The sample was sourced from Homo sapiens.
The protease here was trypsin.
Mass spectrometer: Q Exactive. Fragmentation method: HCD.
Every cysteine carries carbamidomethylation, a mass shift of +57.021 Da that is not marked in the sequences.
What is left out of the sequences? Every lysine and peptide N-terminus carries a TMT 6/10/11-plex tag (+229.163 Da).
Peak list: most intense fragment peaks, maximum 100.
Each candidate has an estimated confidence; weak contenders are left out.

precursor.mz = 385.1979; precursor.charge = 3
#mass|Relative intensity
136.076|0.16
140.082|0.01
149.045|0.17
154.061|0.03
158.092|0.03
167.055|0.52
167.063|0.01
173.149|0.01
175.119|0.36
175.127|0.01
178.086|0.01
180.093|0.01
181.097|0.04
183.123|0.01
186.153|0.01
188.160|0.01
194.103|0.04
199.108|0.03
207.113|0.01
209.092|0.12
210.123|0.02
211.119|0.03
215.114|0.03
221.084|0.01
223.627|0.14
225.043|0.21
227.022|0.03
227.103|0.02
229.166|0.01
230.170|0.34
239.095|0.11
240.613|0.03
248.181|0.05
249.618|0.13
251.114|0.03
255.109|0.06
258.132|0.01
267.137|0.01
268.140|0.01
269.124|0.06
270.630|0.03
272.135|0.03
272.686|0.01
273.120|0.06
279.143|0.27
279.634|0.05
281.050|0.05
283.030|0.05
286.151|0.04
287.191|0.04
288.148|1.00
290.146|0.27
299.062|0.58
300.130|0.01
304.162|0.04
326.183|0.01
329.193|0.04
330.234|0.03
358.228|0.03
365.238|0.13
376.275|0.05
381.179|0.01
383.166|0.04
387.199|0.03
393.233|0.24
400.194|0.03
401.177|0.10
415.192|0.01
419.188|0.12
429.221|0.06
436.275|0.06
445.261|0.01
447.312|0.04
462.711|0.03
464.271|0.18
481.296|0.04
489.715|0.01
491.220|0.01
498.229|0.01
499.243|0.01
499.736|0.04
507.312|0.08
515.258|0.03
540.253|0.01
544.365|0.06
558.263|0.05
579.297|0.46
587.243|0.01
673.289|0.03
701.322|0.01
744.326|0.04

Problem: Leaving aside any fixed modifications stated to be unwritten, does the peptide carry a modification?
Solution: No.

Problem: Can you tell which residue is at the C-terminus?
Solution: Arginine [R].

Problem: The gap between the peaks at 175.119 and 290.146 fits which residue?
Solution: A difference of 115.027 is observed; it matches aspartate (D), residue mass 115.027.

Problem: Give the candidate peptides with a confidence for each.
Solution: YADERDR
Confidence: 99%
Competing matches: nothing close

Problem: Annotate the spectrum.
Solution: 175.119 -> y1, 290.146 -> y2, 223.627 -> y3^2, 288.148 -> y4^2, 381.179 -> y6^2, 393.233 -> b1, 464.271 -> b2, 579.297 -> b3, 158.092 -> y1-17, 272.135 -> y2-18, 273.120 -> y2-17, 429.221 -> y3-17, 215.114 -> y3-17^2, 558.263 -> y4-17, 279.143 -> y4-18^2, 279.634 -> y4-17^2, 673.289 -> y5-17, 744.326 -> y6-17, 365.238 -> a1, 436.275 -> a2, 268.140 -> internal ER-18, 286.151 -> internal ER, 383.166 -> internal DER-18, 401.177 -> internal DER, 136.076 -> imm(Y), 230.170 -> tag ion

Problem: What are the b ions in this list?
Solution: b1, b2 and b3.

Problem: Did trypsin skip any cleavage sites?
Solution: 1 found, after R5.

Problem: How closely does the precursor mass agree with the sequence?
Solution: Against the calculated m/z of 385.1982, the error is -0.7 ppm.